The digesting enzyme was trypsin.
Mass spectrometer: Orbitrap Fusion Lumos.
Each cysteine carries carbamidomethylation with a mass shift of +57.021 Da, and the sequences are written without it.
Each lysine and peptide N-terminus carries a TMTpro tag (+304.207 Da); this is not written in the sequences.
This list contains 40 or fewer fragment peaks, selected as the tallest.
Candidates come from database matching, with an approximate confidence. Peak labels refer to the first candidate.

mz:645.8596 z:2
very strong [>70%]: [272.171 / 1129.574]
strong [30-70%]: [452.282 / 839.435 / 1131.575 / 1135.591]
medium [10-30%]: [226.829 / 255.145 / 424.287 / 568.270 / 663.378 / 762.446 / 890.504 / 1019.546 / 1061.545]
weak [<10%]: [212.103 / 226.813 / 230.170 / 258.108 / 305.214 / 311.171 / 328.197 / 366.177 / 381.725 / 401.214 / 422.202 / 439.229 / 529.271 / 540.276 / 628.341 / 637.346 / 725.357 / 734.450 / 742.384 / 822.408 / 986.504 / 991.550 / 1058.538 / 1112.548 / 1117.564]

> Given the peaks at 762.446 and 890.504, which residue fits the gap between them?
The residue matching the gap of 128.058 is glutamine (Q), residue mass 128.059.

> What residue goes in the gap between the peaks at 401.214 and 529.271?
Gap: 128.057 | Match: glutamine (Q) | Residue mass: 128.059

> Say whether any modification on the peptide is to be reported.
None.

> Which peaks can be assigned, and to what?
- 212.103: int. PN
- 255.145: y2-NH3
- 258.108: int. QE
- 272.171: y2
- 305.214: intact tag
- 311.171: int. PNV
- 401.214: y3
- 424.287: a1
- 439.229: int. PNVQ
- 452.282: b1
- 529.271: y4
- 568.270: int. PNVQE
- 628.341: y5
- 637.346: p-NH3^2
- 663.378: b3
- 725.357: y6-NH3
- 734.450: a4
- 742.384: y6
- 762.446: b4
- 822.408: y7-NH3
- 839.435: y7
- 890.504: b5
- 991.550: a6
- 1019.546: b6

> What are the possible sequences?
- FPNVQEPR (99%)

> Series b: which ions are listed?
b1, b3, b4, b5 and b6.